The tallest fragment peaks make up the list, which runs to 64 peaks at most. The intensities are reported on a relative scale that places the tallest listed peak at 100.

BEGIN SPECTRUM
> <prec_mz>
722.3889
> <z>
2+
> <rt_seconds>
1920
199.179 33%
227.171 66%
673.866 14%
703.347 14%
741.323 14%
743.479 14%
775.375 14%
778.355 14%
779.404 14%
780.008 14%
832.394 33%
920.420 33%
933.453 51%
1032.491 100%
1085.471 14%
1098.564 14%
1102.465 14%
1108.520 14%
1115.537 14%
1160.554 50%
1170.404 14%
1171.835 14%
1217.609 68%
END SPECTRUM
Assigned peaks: 775.38 -> y7, 933.45 -> y9 +SA, 1032.49 -> y10 +V, 1160.55 -> y11 +Q, 1217.61 -> y12 +G, 227.17 -> b2 +LL, 199.18 -> a2
Leading candidate: LLGQVSAEDLAAEK
Reliability: high, 90%
Modifications: none | Formula: C62H106N16O23 | Calculated mass: 1442.7617 Da | Precursor mass error: +1.1 ppm | Backbone bonds with an ion: 5 of 13 | Neutral mass: 1442.763 Da | Residues whose order the peaks leave open: S6-A7, E8-K14

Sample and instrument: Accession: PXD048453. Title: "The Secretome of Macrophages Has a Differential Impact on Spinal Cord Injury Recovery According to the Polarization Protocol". Sample from Mus musculus. Experimental condition: strain: C57BL/6; material: secretome (conditioned medium) of spleen-derived macrophages; medium: RPMI with 1% penicillin-streptomycin (serum-free, 12 h conditioning). The protein sample was treated with trypsin for digestion. Instrument: TripleTOF 6600.